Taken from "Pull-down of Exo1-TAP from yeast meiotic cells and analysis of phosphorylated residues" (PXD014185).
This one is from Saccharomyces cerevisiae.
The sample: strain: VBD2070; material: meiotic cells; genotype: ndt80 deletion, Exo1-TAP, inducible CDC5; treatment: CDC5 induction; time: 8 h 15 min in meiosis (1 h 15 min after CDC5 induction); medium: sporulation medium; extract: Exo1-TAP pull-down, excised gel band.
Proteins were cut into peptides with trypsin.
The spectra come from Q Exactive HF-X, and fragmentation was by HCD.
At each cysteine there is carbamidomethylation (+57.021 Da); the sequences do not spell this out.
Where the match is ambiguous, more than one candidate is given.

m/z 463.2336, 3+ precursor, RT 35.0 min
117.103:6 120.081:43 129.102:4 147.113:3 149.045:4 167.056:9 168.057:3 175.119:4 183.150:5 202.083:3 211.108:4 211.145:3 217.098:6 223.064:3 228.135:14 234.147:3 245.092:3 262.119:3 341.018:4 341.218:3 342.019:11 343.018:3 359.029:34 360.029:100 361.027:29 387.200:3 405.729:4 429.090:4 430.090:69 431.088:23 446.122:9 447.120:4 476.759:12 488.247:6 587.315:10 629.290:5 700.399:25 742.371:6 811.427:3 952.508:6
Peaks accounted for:
120.081 → imm. F
129.102 → y1-H2O+
147.113 → y1+
234.147 → y2+
245.092 → b2-NH3+
262.119 → b2+
476.759 → y8++
629.290 → y5+
742.371 → y6+
952.508 → y8+
Match: FNSSPILHEESK 90%
PTMs: none | Elemental formula: C61H94N16O21 | Theoretical neutral mass: 1386.6779 Da | Error: +0.7 ppm | Explained intensity: 18% | Backbone bonds with an ion: 6 of 11 | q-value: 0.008 | Protein match: Exodeoxyribonuclease 1 (EXO1, P39875) | Position in protein: 661-672 | Neutral mass: 1386.679 Da | Peptide ends: one end was not made by the enzyme